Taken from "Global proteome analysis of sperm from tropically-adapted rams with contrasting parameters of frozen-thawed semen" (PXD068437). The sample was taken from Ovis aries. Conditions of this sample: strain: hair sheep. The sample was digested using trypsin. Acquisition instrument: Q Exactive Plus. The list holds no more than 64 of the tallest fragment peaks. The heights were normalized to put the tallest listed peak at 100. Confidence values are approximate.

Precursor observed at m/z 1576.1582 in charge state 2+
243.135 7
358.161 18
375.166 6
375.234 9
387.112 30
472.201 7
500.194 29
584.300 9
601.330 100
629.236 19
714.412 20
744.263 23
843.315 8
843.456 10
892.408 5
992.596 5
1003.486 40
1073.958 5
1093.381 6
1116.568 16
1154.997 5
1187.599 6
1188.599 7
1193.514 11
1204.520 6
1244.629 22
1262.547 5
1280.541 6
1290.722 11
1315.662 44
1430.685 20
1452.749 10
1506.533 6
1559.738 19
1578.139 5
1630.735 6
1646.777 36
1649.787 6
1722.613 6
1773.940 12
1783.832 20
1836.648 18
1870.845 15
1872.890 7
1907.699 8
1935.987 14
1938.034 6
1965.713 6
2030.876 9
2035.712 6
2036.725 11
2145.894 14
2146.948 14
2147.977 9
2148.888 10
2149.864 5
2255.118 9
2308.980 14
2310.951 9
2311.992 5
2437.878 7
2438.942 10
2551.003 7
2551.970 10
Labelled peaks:
243.135 → int. LE
358.161 → int. LED
375.234 → y3+
387.112 → b3+
472.201 → a4+
500.194 → b4+
584.300 → y5-NH3+
601.330 → y5+
629.236 → b5+
714.412 → y6+
744.263 → b6+
843.456 → y7+
892.408 → y16++
1003.486 → y8+
1116.568 → y9+
1154.997 → y20++
1187.599 → y10+
1188.599 → y10+ iso1
1204.520 → y21++
1244.629 → y11+
1315.662 → y12+
1430.685 → y13+
1559.738 → y14+
1646.777 → y15+
1783.832 → y16+
1836.648 → b15+
1870.845 → y17+
1907.699 → b16+
2030.876 → y18+
2035.712 → b18+
2036.725 → b18+ iso1
2145.894 → y19+
2308.980 → y20+
2437.878 → b21+
2551.003 → b22+
Suggested sequence: C(+39.99)GWLEDVYDC(+57.02)SHSEDAGAIC(+57.02)EIPETVR [70%]
Observed mass: 3150.302 Da